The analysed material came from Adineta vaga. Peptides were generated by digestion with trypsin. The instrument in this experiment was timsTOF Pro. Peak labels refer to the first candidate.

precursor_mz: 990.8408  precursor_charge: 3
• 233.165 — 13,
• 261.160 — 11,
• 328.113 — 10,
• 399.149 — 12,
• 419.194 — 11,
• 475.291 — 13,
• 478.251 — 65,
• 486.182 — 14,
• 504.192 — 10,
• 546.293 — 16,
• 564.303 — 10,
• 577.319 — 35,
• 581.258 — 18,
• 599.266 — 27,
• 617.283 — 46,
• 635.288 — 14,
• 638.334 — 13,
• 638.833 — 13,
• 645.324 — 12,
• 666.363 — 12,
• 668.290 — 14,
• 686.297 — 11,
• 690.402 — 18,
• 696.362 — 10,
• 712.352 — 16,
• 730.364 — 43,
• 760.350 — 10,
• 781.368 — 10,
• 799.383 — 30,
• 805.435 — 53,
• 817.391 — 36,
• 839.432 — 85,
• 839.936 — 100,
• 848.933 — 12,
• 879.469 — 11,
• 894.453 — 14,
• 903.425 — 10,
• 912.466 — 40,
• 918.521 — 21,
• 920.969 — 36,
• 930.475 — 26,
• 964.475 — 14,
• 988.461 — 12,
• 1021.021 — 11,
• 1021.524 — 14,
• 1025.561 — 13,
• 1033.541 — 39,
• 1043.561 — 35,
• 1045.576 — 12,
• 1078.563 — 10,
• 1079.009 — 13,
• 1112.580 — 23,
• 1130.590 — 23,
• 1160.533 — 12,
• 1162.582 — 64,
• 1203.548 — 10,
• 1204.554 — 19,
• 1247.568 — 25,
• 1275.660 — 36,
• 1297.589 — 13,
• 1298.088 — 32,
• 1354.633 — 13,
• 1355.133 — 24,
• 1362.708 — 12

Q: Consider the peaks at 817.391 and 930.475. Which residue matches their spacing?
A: Gap: 113.084 | Match: leucine or isoleucine (L/I) | Residue mass: 113.084

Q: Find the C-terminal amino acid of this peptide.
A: Lysine, i.e. K.

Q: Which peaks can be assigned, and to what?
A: 328.113 [b3-H2O], 399.149 [b4-H2O], 419.194 [int. SYPA], 478.251 [y4], 486.182 [b5-H2O], 504.192 [b5], 577.319 [y5], 599.266 [b6-H2O], 617.283 [b6], 638.334 [y11++], 638.833 [y11++ isotope], 645.324 [int. PAFSIE], 690.402 [y6], 712.352 [b7-H2O], 730.364 [b7], 799.383 [b8-H2O], 805.435 [y7], 817.391 [b8], 839.432 [y15++], 839.936 [y15++ isotope], 912.466 [b9-H2O], 918.521 [y8], 920.969 [y16++], 930.475 [b9], 964.475 [y17++], 1021.021 [y18++], 1021.524 [y18++ isotope], 1025.561 [b10-H2O], 1033.541 [y9], 1043.561 [b10], 1112.580 [b11-H2O], 1130.590 [b11], 1162.582 [y10], 1275.660 [y11], 1362.708 [y12]

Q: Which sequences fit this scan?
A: ETDASLLSIISYPAFSIEDLDLVTETK - 99%

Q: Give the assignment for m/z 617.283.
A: mz=617.283; ion=b6; description=the first 6 residues (ETDASL), charge 1+

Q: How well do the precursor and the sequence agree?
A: Error in ppm: -0.1 (calculated m/z 990.8409).

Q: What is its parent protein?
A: Phosphorylase b kinase regulatory subunit (JYZ213_LOCUS12090, A0A814BI25, Adineta steineri), residues 269 to 295; number of other genes with the same peptide: 5.